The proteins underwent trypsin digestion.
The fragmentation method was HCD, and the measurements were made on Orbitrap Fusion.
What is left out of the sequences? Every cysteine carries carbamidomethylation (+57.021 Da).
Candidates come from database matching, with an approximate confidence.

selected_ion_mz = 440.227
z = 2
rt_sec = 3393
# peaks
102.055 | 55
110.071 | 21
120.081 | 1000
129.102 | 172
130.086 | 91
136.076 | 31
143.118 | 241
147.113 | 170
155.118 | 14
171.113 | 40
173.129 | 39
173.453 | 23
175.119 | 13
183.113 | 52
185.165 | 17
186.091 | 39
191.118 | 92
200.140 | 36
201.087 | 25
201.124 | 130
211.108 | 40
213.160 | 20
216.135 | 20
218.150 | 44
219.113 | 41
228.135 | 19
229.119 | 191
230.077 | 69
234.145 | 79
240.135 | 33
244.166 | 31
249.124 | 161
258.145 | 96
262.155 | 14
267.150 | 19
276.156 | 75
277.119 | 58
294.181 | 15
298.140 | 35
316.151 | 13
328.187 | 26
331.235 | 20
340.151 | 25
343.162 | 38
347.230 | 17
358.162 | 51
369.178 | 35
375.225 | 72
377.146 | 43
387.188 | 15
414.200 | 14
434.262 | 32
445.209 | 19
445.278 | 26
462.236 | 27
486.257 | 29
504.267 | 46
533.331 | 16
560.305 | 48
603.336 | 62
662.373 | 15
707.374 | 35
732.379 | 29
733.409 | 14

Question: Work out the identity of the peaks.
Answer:
- 120.081: Imm-F
- 229.119: internal EV
- 129.102: y(1)-H2O
- 147.113: y(1)
- 249.124: a(2)
- 201.124: internal EV-CO
- 258.145: y(2)-H2O
- 130.086: y(1)-NH3
- 276.156: y(2)
- 375.225: y(3)
- 603.336: y(5)
- 277.119: b(2)
- 102.055: Imm-E
- 358.162: internal EVE
- 504.267: y(4)
- 211.108: internal EV-H2O
- 486.257: y(4)-H2O
- 732.379: y(6)
- 328.187: internal VEV
- 340.151: internal EVE-H2O

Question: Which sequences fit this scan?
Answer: FEVEVEK
How sure: 99%
Lower-ranked matches: -